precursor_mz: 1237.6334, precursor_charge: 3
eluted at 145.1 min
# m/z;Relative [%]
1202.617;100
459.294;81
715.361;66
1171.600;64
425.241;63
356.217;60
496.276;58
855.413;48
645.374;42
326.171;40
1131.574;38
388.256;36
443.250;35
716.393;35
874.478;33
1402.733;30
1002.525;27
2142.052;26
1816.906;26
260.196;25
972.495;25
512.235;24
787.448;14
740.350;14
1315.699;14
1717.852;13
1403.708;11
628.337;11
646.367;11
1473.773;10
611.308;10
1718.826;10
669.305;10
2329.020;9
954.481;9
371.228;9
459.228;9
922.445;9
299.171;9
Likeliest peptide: [Acetyl]-SLLSANSSAVQAIVGEPEVVEDASIAEQSAAWAQLK (confident, 99%)
Mods: acetylation on the N-terminus
Molecular formula: C161H260N42O58
Calculated mass: 3709.8687 Da
Matched intensity: 89%
Cleavages seen: 21 of 35
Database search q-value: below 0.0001
Observed mass: 3709.878 Da
Stretches of unproven order: S1-L3, A5-N6, S8-V10, Q11-A12, I13-E16, P17-V19, E21-D22, L35-K36
Fragment annotation:
260.196,y2+
299.171,internal AVQ
326.171,internal PEV
356.217,b3+
371.228,y3-NH3+
388.256,y3+
425.241,b4-H2O+
443.250,b4+
459.294,y4+
496.276,b5-H2O+
611.308,b6-NH3+
628.337,b6+
645.374,y5+
669.305,internal PEVVED
715.361,b7+
787.448,y7+
855.413,b9-H2O+
874.478,y8+
954.481,b10-H2O+
972.495,b10+
1002.525,y9+
1131.574,y10+
1171.600,b12+
1202.617,y11+
1315.699,y12+
1402.733,y13+
1473.773,y14+
1717.852,y16+
1816.906,y17+
2142.052,y20+

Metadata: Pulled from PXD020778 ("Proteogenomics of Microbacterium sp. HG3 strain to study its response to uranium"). Sample origin: Microbacterium sp. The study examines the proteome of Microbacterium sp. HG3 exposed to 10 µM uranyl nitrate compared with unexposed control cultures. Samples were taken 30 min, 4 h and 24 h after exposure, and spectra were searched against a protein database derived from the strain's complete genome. Recorded for this sample: strain: HG3. The protease used was trypsin. The measurements were made on Q Exactive HF.